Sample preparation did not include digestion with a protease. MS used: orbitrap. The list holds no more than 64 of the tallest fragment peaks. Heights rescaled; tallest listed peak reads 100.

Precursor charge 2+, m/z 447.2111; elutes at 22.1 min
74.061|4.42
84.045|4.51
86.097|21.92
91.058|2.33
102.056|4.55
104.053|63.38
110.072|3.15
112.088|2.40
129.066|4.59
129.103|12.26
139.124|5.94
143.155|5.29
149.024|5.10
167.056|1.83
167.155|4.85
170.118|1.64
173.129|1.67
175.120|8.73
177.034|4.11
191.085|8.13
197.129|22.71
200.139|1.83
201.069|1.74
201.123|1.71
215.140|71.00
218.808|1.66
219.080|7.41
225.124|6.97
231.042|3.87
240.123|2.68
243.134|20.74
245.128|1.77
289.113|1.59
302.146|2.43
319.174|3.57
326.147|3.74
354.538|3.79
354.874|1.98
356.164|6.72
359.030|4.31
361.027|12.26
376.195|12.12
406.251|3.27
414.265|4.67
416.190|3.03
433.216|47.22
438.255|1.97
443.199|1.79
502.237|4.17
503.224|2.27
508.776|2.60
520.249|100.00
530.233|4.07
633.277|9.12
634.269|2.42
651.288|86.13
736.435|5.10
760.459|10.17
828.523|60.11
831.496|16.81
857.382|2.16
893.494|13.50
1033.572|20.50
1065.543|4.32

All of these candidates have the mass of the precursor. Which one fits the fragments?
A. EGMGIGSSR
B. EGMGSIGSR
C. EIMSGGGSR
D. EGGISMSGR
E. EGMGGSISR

Pick C, EIMSGGGSR.

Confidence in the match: almost certain
Peak identities: 175.120 -> y1, 319.174 -> y3, 376.195 -> y4, 433.216 -> y5, 520.249 -> y6, 651.288 -> y7, 326.147 -> y7++, 243.134 -> b2, 245.128 -> y2-NH3, 302.146 -> y3-NH3, 416.190 -> y5-NH3, 502.237 -> y6-H2O, 503.224 -> y6-NH3, 633.277 -> y7-H2O, 634.269 -> y7-NH3, 225.124 -> b2-H2O, 356.164 -> b3-H2O, 443.199 -> b4-H2O, 102.056 -> a1, 215.140 -> a2, 191.085 -> internal-MS-CO, 201.069 -> internal-MS-H2O, 219.080 -> internal-MS, 84.045 -> E-H2O immonium, 86.097 -> L/I immonium, 104.053 -> M immonium, 112.088 -> R-NH3 immonium